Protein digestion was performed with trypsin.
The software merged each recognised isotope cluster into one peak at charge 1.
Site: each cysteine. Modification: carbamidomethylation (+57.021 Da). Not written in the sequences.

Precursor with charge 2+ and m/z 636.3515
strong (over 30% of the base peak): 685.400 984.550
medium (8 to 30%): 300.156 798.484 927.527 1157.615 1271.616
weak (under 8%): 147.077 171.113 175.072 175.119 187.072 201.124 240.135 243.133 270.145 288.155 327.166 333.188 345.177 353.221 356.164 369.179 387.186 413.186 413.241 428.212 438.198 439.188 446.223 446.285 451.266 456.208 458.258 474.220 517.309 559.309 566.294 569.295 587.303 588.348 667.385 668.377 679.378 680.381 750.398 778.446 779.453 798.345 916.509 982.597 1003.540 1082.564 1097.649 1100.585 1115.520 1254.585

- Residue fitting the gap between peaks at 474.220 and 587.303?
  The residue matching the gap of 113.083 is leucine or isoleucine (L/I), residue mass 113.084.

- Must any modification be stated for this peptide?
  No, nothing to report.

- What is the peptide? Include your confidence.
  SSLGELPAALSAR
Confidence: high
Not ruled out: none in contention

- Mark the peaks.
  175.119 is y1, 333.188 is y3, 517.309 is y5, 588.348 is y6, 685.400 is y7, 798.484 is y8, 927.527 is y9, 984.550 is y10, 175.072 is b2, 288.155 is b3, 345.177 is b4, 474.220 is b5, 587.303 is b6, 667.385 is y7-H2O, 668.377 is y7-NH3, 270.145 is b3-H2O, 327.166 is b4-H2O, 456.208 is b5-H2O, 569.295 is b6-H2O, 147.077 is a2, 446.223 is a5, 559.309 is a6, 171.113 is LG internal, 187.072 is GE internal, 201.124 is SL internal, 240.135 is PAA internal, 243.133 is EL internal, 300.156 is LGE internal, 353.221 is LPAA internal, 387.186 is SLGE internal, 413.241 is LGEL internal

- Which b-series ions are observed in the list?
  b2, b3, b4, b5 and b6.